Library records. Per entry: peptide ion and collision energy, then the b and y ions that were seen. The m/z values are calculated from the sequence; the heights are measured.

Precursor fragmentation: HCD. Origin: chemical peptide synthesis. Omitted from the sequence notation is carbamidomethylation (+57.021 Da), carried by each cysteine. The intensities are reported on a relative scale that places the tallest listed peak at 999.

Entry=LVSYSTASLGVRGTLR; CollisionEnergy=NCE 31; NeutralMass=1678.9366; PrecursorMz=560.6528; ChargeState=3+
175.119/20 = y1,
213.160/100 = b2,
300.192/20 = b3,
515.312/20 = y10++,
565.836/60 = y11++,
609.352/190 = y12++,
690.883/120 = y13++,
734.399/999 = y14++,
783.934/70 = y15++

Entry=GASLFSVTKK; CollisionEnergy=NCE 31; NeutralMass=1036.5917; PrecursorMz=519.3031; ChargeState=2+
129.066/150 = b2,
147.113/83 = y1,
216.098/350 = b3,
275.208/83 = y2,
329.182/83 = b4,
355.216/83 = y6++,
376.255/133 = y3,
411.758/150 = y7++,
455.274/583 = y8++,
475.324/67 = y4,
476.250/33 = b5,
490.792/100 = y9++,
562.356/483 = y5,
709.424/999 = y6,
822.508/200 = y7,
909.540/283 = y8

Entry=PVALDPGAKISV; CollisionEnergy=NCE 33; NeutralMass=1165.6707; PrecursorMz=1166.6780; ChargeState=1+
197.128/190 = b2,
268.166/280 = b3,
381.250/100 = b4,
446.297/120 = y4,
496.277/460 = b5,
517.334/40 = y5,
574.356/40 = y6,
593.329/20 = b6,
650.351/70 = b7,
671.409/999 = y7,
721.388/180 = b8,
786.436/50 = y8,
849.483/140 = b9,
899.520/20 = y9,
962.567/120 = b10,
970.557/30 = y10,
1049.599/40 = b11

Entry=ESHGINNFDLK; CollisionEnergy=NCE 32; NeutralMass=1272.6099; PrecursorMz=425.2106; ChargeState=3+
147.113/699 = y1,
260.197/999 = y2,
261.650/40 = y4++,
354.141/70 = b3,
375.224/410 = y3,
411.162/280 = b4,
522.292/230 = y4,
524.246/130 = b5,
636.335/120 = y5,
638.289/120 = b6,
750.378/30 = y6,
752.332/70 = b7

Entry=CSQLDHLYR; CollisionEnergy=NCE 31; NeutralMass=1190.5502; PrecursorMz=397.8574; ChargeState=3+
175.119/413 = y1,
248.070/98 = b2,
294.666/717 = y4++,
338.182/782 = y2,
352.180/445 = y5++,
376.129/65 = b3,
408.722/337 = y6++,
451.266/999 = y3,
516.267/163 = y8++,
588.325/782 = y4,
604.240/22 = b5,
703.352/532 = y5,
816.436/391 = y6

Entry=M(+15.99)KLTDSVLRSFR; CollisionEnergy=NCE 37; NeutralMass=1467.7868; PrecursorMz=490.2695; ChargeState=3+
175.119/210 = y1,
195.114/40 = b3++,
276.138/70 = b2,
283.164/10 = y4++,
322.187/30 = y2,
339.706/20 = y5++,
389.222/40 = b3,
409.219/80 = y3,
432.756/859 = y7++,
490.269/230 = b4,
540.793/689 = y9++,
565.320/20 = y4,
597.336/999 = y10++,
661.383/370 = y11++,
678.405/20 = y5,
864.505/20 = y7,
979.532/10 = y8

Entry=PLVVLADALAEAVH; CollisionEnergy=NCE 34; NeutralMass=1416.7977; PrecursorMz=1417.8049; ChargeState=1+
156.077/370 = y1,
211.144/420 = b2,
255.145/140 = y2,
310.213/999 = b3,
326.182/130 = y3,
409.281/659 = b4,
455.225/110 = y4,
522.365/380 = b5,
526.262/170 = y5,
593.402/380 = b6,
639.346/140 = y6,
708.429/559 = b7,
710.383/160 = y7,
779.466/639 = b8,
825.410/60 = y8,
892.550/270 = b9,
896.447/70 = y9,
963.587/150 = b10,
1092.630/210 = b11,
1163.667/110 = b12

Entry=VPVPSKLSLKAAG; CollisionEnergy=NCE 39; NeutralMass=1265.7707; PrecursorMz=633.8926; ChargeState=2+
147.076/40 = y2,
197.128/999 = b2,
218.114/20 = y3,
296.197/110 = b3,
346.208/100 = y4,
393.250/10 = b4,
394.255/30 = y8++,
437.771/20 = y9++,
459.293/30 = y5,
486.298/180 = y10++,
525.340/30 = b10++,
535.832/10 = y11++,
546.325/60 = y6,
608.377/90 = b6,
659.409/40 = y7,
787.504/30 = y8,
874.536/30 = y9,
971.588/170 = y10,
1070.657/20 = y11

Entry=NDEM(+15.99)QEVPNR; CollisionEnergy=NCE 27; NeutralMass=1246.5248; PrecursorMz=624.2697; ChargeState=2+
175.119/30 = y1,
230.077/120 = b2,
289.162/20 = y2,
359.120/90 = b3,
386.215/999 = y3,
445.213/40 = y7++,
485.283/200 = y4,
506.155/80 = b4,
509.735/20 = y8++,
567.248/10 = y9++,
614.326/150 = y5,
634.214/30 = b5,
742.384/170 = y6,
763.256/100 = b6,
862.325/80 = b7,
889.420/150 = y7,
1018.462/70 = y8

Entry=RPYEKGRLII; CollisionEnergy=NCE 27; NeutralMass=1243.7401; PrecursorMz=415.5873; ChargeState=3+
132.102/360 = y1,
245.186/40 = y2,
254.161/250 = b2,
350.247/170 = y6++,
414.769/10 = y7++,
417.224/529 = b3,
444.246/230 = b7++,
496.300/50 = y8++,
500.788/360 = b8++,
514.371/30 = y4,
544.827/100 = y9++,
546.267/549 = b4,
557.330/879 = b9++,
571.393/999 = y5,
674.362/20 = b5,
699.488/270 = y6,
731.383/20 = b6,
828.530/50 = y7,
991.594/10 = y8,
1088.646/10 = y9

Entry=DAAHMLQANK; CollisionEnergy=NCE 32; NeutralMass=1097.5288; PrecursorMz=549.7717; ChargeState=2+
147.113/380 = y1,
187.071/420 = b2,
258.108/60 = b3,
261.156/300 = y2,
320.150/20 = b6++,
332.193/270 = y3,
384.179/70 = b7++,
395.167/569 = b4,
421.221/999 = y7++,
456.740/360 = y8++,
460.251/120 = y4,
492.258/220 = y9++,
526.208/490 = b5,
573.336/370 = y5,
639.292/400 = b6,
704.376/699 = y6,
767.350/340 = b7,
838.388/290 = b8,
841.435/310 = y7,
912.472/100 = y8,
952.431/110 = b9

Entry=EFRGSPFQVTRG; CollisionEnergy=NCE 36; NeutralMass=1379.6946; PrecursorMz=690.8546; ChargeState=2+
232.140/54 = y2,
277.118/18 = b2,
333.188/107 = y3,
337.666/89 = b6++,
402.722/54 = y7++,
411.201/36 = b7++,
432.257/107 = y4,
433.219/125 = b3,
475.230/89 = b8++,
490.241/36 = b4,
552.799/89 = y10++,
560.315/89 = y5,
577.273/125 = b5,
626.333/999 = y11++,
653.339/125 = b11++,
707.383/89 = y6,
804.436/606 = y7,
821.394/285 = b7,
891.468/178 = y8,
948.490/660 = y9,
949.453/446 = b8,
1048.521/89 = b9,
1149.569/36 = b10

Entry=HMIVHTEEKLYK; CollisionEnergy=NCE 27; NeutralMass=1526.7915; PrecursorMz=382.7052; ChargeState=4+
147.113/999 = y1,
212.134/181 = y3++,
241.133/32 = b4++,
269.107/659 = b2,
309.663/425 = b5++,
310.176/967 = y2,
340.703/64 = y5++,
349.854/138 = y8+++,
360.187/340 = b6++,
382.191/999 = b3,
405.224/42 = y6++,
420.571/32 = y10+++,
423.260/553 = y3,
424.708/404 = b7++,
455.748/404 = y7++,
464.251/74 = y11+++,
481.259/744 = b4,
489.229/468 = b8++,
524.277/361 = y8++,
551.355/53 = y4,
553.277/213 = b9++,
573.811/85 = y9++,
618.318/138 = b5,
630.353/85 = y10++,
680.398/117 = y5,
719.366/32 = b6,
809.440/74 = y6,
848.408/42 = b7,
910.488/74 = y7,
977.451/64 = b8